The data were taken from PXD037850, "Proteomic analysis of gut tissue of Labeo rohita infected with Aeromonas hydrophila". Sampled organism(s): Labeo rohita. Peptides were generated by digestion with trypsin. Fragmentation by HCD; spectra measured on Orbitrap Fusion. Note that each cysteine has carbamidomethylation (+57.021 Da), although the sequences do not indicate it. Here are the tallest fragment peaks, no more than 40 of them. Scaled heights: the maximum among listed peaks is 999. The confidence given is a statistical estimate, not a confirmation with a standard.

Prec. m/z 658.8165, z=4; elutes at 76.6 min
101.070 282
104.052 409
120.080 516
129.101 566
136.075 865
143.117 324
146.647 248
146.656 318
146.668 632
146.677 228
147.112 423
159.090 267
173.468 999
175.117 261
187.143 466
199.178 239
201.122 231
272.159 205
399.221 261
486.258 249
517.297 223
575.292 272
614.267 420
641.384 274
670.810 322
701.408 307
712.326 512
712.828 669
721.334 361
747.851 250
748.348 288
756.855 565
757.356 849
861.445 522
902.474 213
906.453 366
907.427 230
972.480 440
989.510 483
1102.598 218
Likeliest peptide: KPERDEWDNGLTAMQCALQLEK
Probability: 90%
Precursor error: -2.0 ppm
Backbone bonds with an ion: 9 of 21
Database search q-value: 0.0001
Measured neutral mass: 2631.237 Da
Order taken from the database: K1-G10, A17-L18, Q19-E21
Assigned peaks: b13++ iso1 at 757.356, b12-NH3++ at 712.828, y1-H2O at 129.101, b13++ at 756.855, y7 at 861.445, b12-H2O++ at 712.326, y8 at 989.510, y8-NH3 at 972.480, y1 at 147.112, b10++ at 614.267, immonium M at 104.052, b12++ at 721.334, b11++ at 670.810, y6 at 701.408, b13-NH3++ at 748.348, immonium Q at 101.070, immonium W at 159.090, b13-H2O++ at 747.851, y8-H2O++ at 486.258, y4 at 517.297, GLT internal at 272.159